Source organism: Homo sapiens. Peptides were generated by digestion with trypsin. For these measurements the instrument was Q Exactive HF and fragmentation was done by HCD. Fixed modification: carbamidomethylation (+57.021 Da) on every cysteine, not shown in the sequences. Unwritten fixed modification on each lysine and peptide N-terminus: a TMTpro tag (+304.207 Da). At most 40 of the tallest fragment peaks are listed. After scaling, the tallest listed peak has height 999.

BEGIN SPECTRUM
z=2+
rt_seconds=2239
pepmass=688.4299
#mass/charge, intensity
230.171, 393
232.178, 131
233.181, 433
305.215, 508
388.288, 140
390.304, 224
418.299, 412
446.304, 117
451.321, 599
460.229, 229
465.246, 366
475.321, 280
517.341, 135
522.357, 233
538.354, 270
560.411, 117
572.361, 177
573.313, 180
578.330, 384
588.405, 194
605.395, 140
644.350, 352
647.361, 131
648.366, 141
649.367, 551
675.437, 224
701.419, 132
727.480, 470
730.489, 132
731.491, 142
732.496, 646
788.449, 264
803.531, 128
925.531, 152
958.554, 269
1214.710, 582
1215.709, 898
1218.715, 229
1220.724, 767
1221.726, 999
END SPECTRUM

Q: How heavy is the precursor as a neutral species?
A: M = (m/z − 1.00728) × 2 = 1374.845 Da.

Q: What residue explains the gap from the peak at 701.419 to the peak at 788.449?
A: The two peaks differ by 87.030; this matches serine (S), residue mass 87.032.

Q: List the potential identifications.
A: LGLSYSK
Chance of being right: 99%

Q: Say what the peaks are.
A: y1 = 451.321 | y2 = 538.354 | y3 = 701.419 | y4 = 788.449 | y6 = 958.554 | b1 = 418.299 | b2 = 475.321 | b3 = 588.405 | b4 = 675.437 | b6 = 925.531 | a1 = 390.304 | a3 = 560.411 | cleaved tag = 305.215

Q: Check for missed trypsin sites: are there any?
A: The peptide contains none.

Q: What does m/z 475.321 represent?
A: m/z 475.321 is b2: the first 2 residues (LG), charge 1+.

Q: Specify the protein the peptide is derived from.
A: BLOC-2 complex member HPS6 (HPS6, Q86YV9), residues 233 to 239.

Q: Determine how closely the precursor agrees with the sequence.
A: With a calculated m/z of 688.4257, the error comes to +6.1 ppm.